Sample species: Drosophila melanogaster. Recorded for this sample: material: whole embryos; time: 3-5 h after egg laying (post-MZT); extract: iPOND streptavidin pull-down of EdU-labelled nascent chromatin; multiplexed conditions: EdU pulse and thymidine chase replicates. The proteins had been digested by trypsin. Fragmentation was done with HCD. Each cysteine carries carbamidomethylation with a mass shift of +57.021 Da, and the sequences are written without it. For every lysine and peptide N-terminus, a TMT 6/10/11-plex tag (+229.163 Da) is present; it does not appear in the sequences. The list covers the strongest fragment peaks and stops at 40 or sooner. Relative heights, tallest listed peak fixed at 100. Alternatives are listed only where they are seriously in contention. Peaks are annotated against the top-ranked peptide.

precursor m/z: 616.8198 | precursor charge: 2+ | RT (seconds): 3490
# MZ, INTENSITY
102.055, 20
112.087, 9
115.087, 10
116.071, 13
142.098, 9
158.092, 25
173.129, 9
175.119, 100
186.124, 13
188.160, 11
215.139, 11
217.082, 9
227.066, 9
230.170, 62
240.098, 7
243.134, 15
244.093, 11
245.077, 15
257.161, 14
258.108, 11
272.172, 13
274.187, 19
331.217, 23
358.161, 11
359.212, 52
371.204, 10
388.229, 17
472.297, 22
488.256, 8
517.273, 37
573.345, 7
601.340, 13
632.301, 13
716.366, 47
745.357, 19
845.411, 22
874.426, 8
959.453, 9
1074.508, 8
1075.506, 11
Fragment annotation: {"E immonium": 102.055, "R-17 immonium": 112.087, "y1-17": 158.092, "y1": 175.119, "internal-LE-28": 215.139, "internal-ED-28": 217.082, "internal-ED-18": 227.066, "tag ion": 230.170, "internal-LE": 243.134, "internal-EN": 244.093, "internal-ED": 245.077, "y2-17": 257.161, "y2": 274.187, "a1": 331.217, "internal-LED": 358.161, "b1": 359.212, "y3-17": 371.204, "y3": 388.229, "b2": 472.297, "y4": 517.273, "a3": 573.345, "b3": 601.340, "y5": 632.301, "b4": 716.366, "b5": 845.411, "y7": 874.426, "b6": 959.453}
Plausible peptides:
#1 ELEDENVR | 99%
Modifications: only the fixed ones
Matched intensity: 81%
Backbone bonds with an ion: 7 of 7
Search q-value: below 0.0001
From protein: Kinesin-like protein subito (sub, Q9V877)
Organism: Drosophila melanogaster
Order taken from the database: none